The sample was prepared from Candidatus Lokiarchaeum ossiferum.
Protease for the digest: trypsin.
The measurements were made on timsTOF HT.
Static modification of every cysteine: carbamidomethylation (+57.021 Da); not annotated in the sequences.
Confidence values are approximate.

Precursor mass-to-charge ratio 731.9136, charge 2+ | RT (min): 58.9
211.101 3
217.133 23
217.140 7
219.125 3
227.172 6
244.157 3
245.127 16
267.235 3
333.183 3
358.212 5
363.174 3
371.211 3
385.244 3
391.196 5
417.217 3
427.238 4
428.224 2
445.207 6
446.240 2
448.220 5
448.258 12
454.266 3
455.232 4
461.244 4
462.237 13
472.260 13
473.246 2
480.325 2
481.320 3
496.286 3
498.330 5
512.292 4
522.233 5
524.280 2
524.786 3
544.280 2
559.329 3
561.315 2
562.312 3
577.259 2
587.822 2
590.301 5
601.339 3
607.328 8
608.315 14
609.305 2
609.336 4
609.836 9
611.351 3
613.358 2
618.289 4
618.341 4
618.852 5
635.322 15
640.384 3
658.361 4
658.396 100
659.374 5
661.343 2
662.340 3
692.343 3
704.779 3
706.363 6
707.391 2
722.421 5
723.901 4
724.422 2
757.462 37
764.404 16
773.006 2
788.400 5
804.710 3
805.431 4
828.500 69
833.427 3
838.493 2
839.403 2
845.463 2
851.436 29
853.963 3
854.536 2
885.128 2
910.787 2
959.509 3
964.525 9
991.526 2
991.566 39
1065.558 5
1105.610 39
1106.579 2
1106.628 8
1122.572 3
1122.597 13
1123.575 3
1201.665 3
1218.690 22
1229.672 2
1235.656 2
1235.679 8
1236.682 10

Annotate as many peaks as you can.
217.140: a2 | 358.212: b3 | 391.196: internal LNY | 448.220: internal NYAV | 448.258: y4 | 455.232: b4-17 | 462.237: internal LNYA | 472.260: b4 | 496.286: y9^2 | 512.292: internal PIGMI | 601.339: y11-17^2 | 607.328: a5 | 618.289: b5-17 | 635.322: b5 | 658.396: y6 | 706.363: b6 | 757.462: y7 | 788.400: b7-17 | 805.431: b7 | 828.500: y8 | 991.566: y9 | 1105.610: y10 | 1201.665: y11-17 | 1218.690: y11

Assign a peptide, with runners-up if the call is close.
- MILNYAVPIGMIK	very high

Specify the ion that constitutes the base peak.
Identity of m/z 658.396: y6 - the last 6 residues (PIGMIK), charge 1+.

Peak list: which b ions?
b3, b4, b5, b6 and b7.

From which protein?
dTDP-4-dehydrorhamnose 3,5-epimerase (NEF87_004329, A0ABY6I012), residues 56 to 68.